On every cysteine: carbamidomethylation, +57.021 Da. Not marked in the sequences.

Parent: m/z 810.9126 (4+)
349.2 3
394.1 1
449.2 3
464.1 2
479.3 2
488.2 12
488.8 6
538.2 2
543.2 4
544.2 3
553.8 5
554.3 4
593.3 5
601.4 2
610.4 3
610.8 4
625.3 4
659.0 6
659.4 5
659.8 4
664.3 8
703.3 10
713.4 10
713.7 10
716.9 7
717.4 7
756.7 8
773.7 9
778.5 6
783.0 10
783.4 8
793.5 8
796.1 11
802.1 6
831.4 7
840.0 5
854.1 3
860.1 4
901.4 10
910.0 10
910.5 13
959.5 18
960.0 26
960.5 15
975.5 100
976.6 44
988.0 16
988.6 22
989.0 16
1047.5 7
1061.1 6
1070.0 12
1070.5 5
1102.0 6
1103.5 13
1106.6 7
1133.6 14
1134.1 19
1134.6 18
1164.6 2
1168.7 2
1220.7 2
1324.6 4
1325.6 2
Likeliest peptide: YTLAGTEVSALLGRMPSAVGYQPTLAEEMGK
Confidence: fairly high
Alternative assignments: nothing close
Molecular formula: C142H230N36O46S2 | Monoisotopic mass: 3239.6206 Da | Mass error: +0.2 ppm | Share of listed intensity explained: 46% | Cleavages seen: 11 of 30 | Taxon: Acidithiobacillus caldus
Matched peaks:
- y4, 464.1
- y5, 593.3
- y6, 664.3
- y9, 975.5
- y10, 1103.5
- b4, 449.2
- b11, 1106.6
- b14++, 716.9
- b18++, 910.0
- b19++, 959.5
- b20++, 988.0
- b21++, 1070.0
- b22++, 1133.6
- b26++, 1324.6
- b5-H2O or y9++, 488.2
- b18-NH3++ or b18-H2O++, 901.4
- y9 iso1, 976.6

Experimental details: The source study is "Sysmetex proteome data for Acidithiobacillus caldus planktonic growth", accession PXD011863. Species: Acidithiobacillus caldus. Part of a biomining project studying planktonic and mineral-attached (biofilm) cells of acidophilic bacteria during chalcopyrite bioleaching, alone or in combinations and inoculation orders. This dataset holds proteomes of planktonic Acidithiobacillus caldus cells. Conditions of this sample: material: planktonic cells. Cleavage enzyme: trypsin. MS/MS acquired on LTQ Orbitrap Elite. MS2 resolution: low (0.5 m/z tolerance).